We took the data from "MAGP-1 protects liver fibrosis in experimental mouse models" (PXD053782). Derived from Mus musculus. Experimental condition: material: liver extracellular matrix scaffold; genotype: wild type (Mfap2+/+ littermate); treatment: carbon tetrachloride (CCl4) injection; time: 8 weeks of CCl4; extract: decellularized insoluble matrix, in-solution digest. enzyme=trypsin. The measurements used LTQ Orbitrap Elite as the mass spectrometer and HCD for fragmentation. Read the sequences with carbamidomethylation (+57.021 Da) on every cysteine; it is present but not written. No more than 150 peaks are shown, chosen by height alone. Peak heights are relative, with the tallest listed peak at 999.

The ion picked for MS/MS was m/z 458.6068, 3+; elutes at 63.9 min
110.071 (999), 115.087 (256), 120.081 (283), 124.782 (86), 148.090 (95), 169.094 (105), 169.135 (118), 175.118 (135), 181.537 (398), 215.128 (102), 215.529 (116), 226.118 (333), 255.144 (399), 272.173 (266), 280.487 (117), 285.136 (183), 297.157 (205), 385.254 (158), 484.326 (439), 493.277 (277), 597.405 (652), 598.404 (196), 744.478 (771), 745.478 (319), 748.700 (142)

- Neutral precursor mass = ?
  The m/z less the proton mass (1.00728), all multiplied by 3, is 1372.799 Da.

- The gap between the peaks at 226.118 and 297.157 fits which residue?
  The match is alanine (A): gap 71.039, residue mass 71.037.

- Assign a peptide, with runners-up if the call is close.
  PQAPVHFLVIPR (99%)

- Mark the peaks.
  175.118 y1, 272.173 y2, 385.254 y3, 484.326 y4, 597.405 y5, 744.478 y6, 226.118 b2, 297.157 b3, 493.277 b5, 255.144 y2-NH3, 285.136 internal HF, 110.071 imm(H), 120.081 imm(F), 598.404 y5 M+1, 745.478 y6 M+1

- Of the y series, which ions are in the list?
  y1, y2, y3, y4, y5 and y6.

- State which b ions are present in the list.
  b2, b3 and b5.

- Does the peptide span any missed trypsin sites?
  No site was missed.